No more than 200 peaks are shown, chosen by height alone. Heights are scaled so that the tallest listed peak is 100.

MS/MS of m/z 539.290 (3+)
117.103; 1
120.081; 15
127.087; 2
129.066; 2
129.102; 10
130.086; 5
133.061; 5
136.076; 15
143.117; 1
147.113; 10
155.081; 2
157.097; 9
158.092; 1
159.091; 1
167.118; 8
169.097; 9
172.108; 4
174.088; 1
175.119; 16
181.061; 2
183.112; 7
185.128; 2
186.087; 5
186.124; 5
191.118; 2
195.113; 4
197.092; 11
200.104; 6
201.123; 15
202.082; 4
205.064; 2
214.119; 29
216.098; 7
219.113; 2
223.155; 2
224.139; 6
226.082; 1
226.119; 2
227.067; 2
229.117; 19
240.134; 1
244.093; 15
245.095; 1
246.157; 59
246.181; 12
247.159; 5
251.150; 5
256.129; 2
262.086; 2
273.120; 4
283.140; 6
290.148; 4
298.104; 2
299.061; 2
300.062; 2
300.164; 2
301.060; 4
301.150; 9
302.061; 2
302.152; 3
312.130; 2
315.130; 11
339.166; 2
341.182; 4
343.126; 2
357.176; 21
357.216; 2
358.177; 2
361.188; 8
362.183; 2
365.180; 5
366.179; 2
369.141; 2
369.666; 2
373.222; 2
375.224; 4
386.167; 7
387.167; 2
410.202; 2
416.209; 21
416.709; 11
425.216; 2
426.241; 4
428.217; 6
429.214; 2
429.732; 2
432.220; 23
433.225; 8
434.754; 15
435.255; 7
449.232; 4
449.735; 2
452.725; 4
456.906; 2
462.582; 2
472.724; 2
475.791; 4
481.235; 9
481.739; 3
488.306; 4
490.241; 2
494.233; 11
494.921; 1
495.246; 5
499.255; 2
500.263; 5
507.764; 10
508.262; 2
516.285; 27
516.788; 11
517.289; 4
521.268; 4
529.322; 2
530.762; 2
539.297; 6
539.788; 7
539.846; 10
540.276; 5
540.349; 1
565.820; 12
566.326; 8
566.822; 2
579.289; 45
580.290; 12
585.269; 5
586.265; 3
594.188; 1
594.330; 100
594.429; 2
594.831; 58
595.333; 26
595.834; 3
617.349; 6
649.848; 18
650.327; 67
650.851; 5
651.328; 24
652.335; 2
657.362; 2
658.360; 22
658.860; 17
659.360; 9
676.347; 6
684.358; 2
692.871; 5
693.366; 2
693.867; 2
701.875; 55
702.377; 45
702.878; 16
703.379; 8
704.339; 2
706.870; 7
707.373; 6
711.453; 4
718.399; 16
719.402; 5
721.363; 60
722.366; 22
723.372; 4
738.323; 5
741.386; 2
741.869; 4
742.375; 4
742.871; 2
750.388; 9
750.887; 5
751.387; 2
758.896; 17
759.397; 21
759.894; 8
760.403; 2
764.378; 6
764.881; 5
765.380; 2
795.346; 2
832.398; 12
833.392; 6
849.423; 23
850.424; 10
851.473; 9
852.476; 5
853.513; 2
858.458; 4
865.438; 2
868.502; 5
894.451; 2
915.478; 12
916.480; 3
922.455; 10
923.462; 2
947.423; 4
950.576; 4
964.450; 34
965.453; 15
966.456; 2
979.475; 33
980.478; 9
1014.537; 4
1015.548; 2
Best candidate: VNSQGVYPIERPTR - 99%
Modifications: none
Calculated monoisotopic mass: 1614.8478 Da
Explained intensity: 37%
Bond coverage: 11 of 13
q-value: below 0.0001
Protein match: Polysaccharide export protein (Pden_1559, A1B2B5)
Organism: Paracoccus denitrificans
Observed mass: 1614.848 Da
Stretches of unproven order: P8-I9, P12-T13
Peak assignments:
immonium Y: 136.076
y(1)-NH3: 158.092
y(1): 175.119
a(2): 186.124
b(2)-NH3: 197.092
b(2): 214.119
int. SQG: 273.120
b(3)-H2O: 283.140
b(3): 301.150
b(3) isotope: 302.152
y(3): 373.222
y(7)-NH3^2: 426.241
y(7)^2: 434.754
y(7)^2 isotope: 435.255
y(8)^2: 516.285
y(8)^2 isotope: 516.788
y(8)^2 2nd isotope: 517.289
y(4): 529.322
y(9)^2: 565.820
y(9)^2 isotope: 566.326
y(9)^2 2nd isotope: 566.822
y(10)^2: 594.330
y(10)^2 isotope: 594.831
y(10)^2 2nd isotope: 595.333
y(10)^2 3rd isotope: 595.834
y(11)-NH3^2: 649.848
y(5): 658.360
y(5) isotope: 659.360
y(12)-H2O^2: 692.871
y(12)^2: 701.875
y(12)^2 isotope: 702.377
y(12)^2 2nd isotope: 702.878
y(12)^2 3rd isotope: 703.379
y(13)-NH3^2: 750.388
y(13)-NH3^2 isotope: 750.887
y(13)-NH3^2 2nd isotope: 751.387
y(13)^2: 758.896
y(13)^2 isotope: 759.397
y(13)^2 2nd isotope: 759.894
y(7)-NH3: 851.473
y(7)-NH3 isotope: 852.476
y(7): 868.502
y(8)-NH3: 1014.537
y(8)-NH3 isotope: 1015.548
Probable co-eluting peptide: VGGM(ox)TEIEVK, 2+, precursor 539.77. Ions: y(1) 147.113, b(2) 157.097, y(2) 246.181, y(3) 375.224, y(4) 488.306, y(5) 617.349, y(6) 718.399, y(7) 865.438, y(8) 922.455, y(9) 979.475

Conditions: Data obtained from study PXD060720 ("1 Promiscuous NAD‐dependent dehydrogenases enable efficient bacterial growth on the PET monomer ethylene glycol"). Source organism: Paracoccus denitrificans SD1. Enzyme used for proteolysis: trypsin. Spectra were acquired by HCD fragmentation; the instrument was Orbitrap Exploris 480.